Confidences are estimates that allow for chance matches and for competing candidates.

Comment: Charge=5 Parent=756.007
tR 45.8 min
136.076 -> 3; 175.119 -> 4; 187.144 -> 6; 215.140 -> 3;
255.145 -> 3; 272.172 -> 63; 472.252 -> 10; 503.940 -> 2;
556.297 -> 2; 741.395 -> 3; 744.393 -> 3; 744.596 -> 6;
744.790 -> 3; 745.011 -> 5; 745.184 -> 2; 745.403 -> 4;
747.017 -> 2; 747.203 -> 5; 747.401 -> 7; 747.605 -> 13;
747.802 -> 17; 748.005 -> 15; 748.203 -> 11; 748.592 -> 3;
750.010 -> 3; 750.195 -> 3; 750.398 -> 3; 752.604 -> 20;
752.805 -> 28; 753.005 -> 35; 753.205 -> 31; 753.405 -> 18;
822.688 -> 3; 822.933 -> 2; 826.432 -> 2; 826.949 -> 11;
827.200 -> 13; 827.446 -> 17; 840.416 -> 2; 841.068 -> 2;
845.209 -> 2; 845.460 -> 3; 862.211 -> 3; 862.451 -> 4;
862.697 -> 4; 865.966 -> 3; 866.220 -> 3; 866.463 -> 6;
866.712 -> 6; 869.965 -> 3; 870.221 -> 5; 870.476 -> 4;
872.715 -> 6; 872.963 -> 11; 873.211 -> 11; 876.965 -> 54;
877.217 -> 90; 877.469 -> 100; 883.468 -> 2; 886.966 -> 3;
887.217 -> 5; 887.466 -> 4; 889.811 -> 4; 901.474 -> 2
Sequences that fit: {"TIVSERDVYLTYMLRQAARRLELPRASDAEPR": 0.60}
Fragment matches:
  175.119 y1
  272.172 y2
  472.252 y4
  556.297 y10(2+)
  503.940 y13(3+)
  215.140 b2
  255.145 y2-NH3
  187.144 a2
  752.604 prec-NH3(5+)
  136.076 imm. Y
  752.805 prec-NH3(5+)+i
  753.005 prec-NH3(5+)+2i
  753.205 prec-NH3(5+)+3i

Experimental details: Source species: Homo sapiens. Digestion: trypsin. Fragmentation method: HCD.